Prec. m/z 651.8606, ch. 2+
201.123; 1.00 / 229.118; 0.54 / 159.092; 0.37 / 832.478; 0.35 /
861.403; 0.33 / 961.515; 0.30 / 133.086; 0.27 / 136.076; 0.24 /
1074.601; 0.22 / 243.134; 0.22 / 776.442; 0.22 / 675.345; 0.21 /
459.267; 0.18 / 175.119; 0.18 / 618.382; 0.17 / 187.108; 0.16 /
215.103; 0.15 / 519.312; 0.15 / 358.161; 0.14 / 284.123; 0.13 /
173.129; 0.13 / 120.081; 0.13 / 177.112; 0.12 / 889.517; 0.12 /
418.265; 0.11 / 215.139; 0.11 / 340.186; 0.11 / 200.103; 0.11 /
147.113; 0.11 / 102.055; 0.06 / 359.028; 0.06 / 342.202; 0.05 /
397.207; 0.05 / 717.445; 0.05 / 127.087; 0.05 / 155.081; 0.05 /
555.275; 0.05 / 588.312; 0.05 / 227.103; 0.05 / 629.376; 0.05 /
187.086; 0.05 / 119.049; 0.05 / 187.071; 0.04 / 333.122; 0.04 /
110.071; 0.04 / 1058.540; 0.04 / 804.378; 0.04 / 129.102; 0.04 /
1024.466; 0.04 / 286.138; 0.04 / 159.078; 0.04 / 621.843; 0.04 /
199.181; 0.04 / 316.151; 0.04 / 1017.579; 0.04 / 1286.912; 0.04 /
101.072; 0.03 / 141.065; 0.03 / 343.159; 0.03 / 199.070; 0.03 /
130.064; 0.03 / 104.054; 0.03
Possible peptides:
1. DILEDVVTSAIK (prob. 99%)
Mods: none
Calculated mass: 1301.7078 Da
Precursor error: -0.9 ppm
Share of listed intensity explained: 41%
Backbone bonds with an ion: 8 of 11
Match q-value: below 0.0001
Source protein: Brefeldin A-inhibited guanine nucleotide-exchange protein 2 (ARFGEF2, Q9Y6D5)
Position in protein: 291-302
Taxon: Homo sapiens
Measured neutral mass: 1301.707 Da
Peak identities:
* 102.055 = Imm-E
* 129.102 = y1-H2O
* 147.113 = y1
* 201.123 = a2
* 229.118 = b2
* 342.202 = b3
* 358.161 = int LED
* 418.265 = y4
* 519.312 = y5
* 618.382 = y6
* 717.445 = y7
* 832.478 = y8
* 961.515 = y9
* 1074.601 = y10

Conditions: The origin of the sample is Homo sapiens. Experimental condition: strain: U2OS; material: cells. Proteins were cut into peptides with trypsin. Run on Q Exactive.